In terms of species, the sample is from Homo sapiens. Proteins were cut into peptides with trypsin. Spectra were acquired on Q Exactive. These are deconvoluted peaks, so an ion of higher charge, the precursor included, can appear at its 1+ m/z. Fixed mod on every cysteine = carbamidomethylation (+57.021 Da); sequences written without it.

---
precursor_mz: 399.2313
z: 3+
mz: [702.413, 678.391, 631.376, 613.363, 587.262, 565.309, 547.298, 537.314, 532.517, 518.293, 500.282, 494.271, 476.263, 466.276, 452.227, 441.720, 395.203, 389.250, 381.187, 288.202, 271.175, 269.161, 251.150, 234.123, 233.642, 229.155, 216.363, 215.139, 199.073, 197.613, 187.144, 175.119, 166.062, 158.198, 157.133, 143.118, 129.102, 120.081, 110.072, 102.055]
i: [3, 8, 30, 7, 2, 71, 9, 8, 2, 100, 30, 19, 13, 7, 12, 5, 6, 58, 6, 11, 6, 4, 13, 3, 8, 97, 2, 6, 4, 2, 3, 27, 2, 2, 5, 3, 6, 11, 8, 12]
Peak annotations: 175.12 -> y1 +R, 288.20 -> y2 +L, 389.25 -> y3 +T, 518.29 -> y4 +E, 631.38 -> y5 +L, 702.41 -> y6 +A, 251.15 -> b2 +IH, 395.20 -> b4 +GS, 494.27 -> b5 +V, 565.31 -> b6 +A, 678.39 -> b7 +L, 271.18 -> y2-NH3, 500.28 -> y4-H2O, 613.36 -> y5-H2O, 476.26 -> b5-H2O, 547.30 -> b6-H2O, 466.28 -> a5, 537.31 -> a6, 187.14 -> int. TL-CO, 215.14 -> int. TL, 381.19 -> int. HGSV, 102.06 -> immonium E, 110.07 -> immonium H
Sequence: IHGSVALETLR - almost certain
Modifications: none
Error: -0.0 ppm
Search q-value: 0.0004
From protein: Probable helicase with zinc finger domain (HELZ, P42694)
Position in protein: 1499-1509
Taxon: Homo sapiens
Observed mass: 1194.672 Da